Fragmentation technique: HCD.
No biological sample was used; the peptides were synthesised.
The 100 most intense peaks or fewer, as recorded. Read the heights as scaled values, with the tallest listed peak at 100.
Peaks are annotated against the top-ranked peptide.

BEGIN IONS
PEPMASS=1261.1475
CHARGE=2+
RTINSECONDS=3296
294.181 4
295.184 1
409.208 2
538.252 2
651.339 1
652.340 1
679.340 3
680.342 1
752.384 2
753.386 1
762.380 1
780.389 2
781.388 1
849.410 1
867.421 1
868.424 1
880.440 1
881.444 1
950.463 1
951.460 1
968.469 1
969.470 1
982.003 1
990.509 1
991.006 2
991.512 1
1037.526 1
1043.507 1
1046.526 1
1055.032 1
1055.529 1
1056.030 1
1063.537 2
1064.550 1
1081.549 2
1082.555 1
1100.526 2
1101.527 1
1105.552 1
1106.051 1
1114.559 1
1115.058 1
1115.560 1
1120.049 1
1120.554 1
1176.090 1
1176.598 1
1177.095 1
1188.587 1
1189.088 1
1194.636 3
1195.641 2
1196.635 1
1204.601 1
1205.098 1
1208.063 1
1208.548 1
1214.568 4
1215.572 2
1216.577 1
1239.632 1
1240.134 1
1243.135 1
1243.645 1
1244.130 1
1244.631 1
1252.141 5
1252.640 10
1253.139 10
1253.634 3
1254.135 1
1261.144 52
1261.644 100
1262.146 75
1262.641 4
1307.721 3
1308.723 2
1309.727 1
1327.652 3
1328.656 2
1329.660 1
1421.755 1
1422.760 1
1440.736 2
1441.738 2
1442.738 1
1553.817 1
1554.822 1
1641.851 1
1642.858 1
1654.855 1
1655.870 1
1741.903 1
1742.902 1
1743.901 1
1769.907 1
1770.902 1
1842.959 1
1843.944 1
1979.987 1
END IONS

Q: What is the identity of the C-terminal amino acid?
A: Lysine, written K.

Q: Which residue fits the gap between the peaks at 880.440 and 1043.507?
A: The step is 163.067; tyrosine (Y) has residue mass 163.063 and matches it.

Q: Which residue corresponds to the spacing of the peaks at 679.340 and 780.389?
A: Subtraction gives 101.049, which matches the residue mass of threonine (T) (101.048).

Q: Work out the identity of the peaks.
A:
- 294.181: y2
- 409.208: y3
- 538.252: y4
- 651.339: y5
- 752.384: y6
- 880.440: y7
- 1043.507: y8
- 1100.526: y9
- 1214.568: y10
- 1327.652: y11
- 1440.736: y12
- 1553.817: y13
- 1654.855: y14
- 1741.903: y15
- 1842.959: y16
- 1979.987: y17
- 990.509: y17^2
- 1055.032: y18^2
- 1176.090: y20^2
- 1204.601: y21^2
- 679.340: b6
- 780.389: b7
- 867.421: b8
- 968.469: b9
- 1081.549: b10
- 1194.636: b11
- 1307.721: b12
- 1421.755: b13
- 1641.851: b15
- 1769.907: b16
- 1114.559: b20^2
- 982.003: y17-17^2
- 762.380: b7-18
- 849.410: b8-18
- 950.463: b9-18
- 1063.537: b10-18
- 1105.552: b20-18^2
- 1252.141: prec-18^2
- 1252.640: prec-17^2
- 1261.144: prec^2
- 295.184: y2+i
- 652.340: y5+i
- 680.342: b6+i
- 753.386: y6+i
- 781.388: b7+i
- 868.424: b8+i
- 881.444: y7+i
- 951.460: b9-18+i
- 969.470: b9+i
- 991.006: y17^2+i
- 991.512: y17^2+2i
- 1055.529: y18^2+i
- 1056.030: y18^2+2i
- 1064.550: b10-18+i
- 1082.555: b10+i
- 1101.527: y9+i
- 1106.051: b20-18^2+i
- 1115.058: b20^2+i
- 1115.560: b20^2+2i
- 1176.598: y20^2+i
- 1177.095: y20^2+2i
- 1195.641: b11+i
- 1196.635: b11+2i
- 1205.098: y21^2+i
- 1215.572: y10+i
- 1216.577: y10+2i
- 1253.139: prec-17^2+i
- 1253.634: prec-17^2+2i
- 1254.135: prec-17^2+3i
- 1261.644: prec^2+i
- 1262.146: prec^2+2i
- 1262.641: prec^2+3i
- 1308.723: b12+i
- 1309.727: b12+2i
- 1328.656: y11+i
- 1329.660: y11+2i
- 1422.760: b13+i
- 1441.738: y12+i
- 1442.738: y12+2i
- 1554.822: y13+i
- 1642.858: b15+i
- 1655.870: y14+i
- 1742.902: y15+i
- 1743.901: y15+2i
- 1770.902: b16+i

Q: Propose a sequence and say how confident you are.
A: IGLEEHTSTLLLNGYQTLEDFK
Probability correct: 0.99

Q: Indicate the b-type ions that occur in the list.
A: b6, b7, b8, b9, b10, b11, b12, b13, b15, b16 and b20.

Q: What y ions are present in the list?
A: y2, y3, y4, y5, y6, y7, y8, y9, y10, y11, y12, y13, y14, y15, y16, y17, y18, y20 and y21.

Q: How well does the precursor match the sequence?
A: Calculation gives m/z 1261.1447, hence an error of +2.2 ppm.